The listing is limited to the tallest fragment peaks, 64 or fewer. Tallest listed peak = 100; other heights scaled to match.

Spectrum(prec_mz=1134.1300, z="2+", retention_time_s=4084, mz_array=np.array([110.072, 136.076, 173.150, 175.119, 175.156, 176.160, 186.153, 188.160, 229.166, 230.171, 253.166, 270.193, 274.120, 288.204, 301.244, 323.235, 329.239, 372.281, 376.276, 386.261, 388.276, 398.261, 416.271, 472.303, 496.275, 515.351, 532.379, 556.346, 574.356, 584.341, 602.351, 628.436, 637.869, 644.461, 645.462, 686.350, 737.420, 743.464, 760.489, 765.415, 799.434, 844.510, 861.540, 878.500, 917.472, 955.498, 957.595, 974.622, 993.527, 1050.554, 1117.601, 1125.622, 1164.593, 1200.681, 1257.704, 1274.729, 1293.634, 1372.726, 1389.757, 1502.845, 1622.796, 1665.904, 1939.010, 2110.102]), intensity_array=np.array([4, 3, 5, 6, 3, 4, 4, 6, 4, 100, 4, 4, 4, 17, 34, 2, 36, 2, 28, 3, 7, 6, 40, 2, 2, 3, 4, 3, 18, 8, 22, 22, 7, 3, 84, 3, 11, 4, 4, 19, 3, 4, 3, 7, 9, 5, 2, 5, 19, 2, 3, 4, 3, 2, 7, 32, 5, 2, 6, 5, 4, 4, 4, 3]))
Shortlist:
1) (+229.16)-VSWYLDGNEITDLRK(+229.16)	99%
From protein: Titin (Ttn, A2ASS6); Location: 5781-5795; Protein's organism: Mus musculus; Neutral mass: 2266.245 Da; Order taken from the database: none
Matched peaks:
y1 +K(+229.16) 376.276
y2 +R 532.379
y3 +L 645.462
y4 +D 760.489
y5 +T 861.540
y6 +I 974.622
y9 +GNE 1274.729
y9^2+ 637.869
y10 +D 1389.757
y11 +L 1502.845
y12 +Y 1665.904
y14 +SW 1939.010
b1 +(+229.16)-V 329.239
b2 +S 416.271
b3 +W 602.351
b4 +Y 765.415
b5 +L 878.500
b6 +D 993.527
b7 +G 1050.554
b8 +N 1164.593
b9 +E 1293.634
b12 +ITD 1622.796
y2-NH3 515.351
y3-NH3 628.436
y4-NH3 743.464
y5-NH3 844.510
y6-NH3 957.595
y8-NH3 1200.681
y9-NH3 1257.704
y10-NH3 1372.726
b2-H2O 398.261
b3-H2O 584.341
a1 301.244
a2 388.276
a3 574.356
a4 737.420
precursor-NH3^2+ 1125.622
internal-LR 270.193
internal-SW 274.120
imm. Y 136.076
intact tag 230.171

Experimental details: The origin of the sample is Mus musculus. Sample details: material: skeletal muscle. Protein cleavage by trypsin. The spectra were recorded on Q Exactive HF.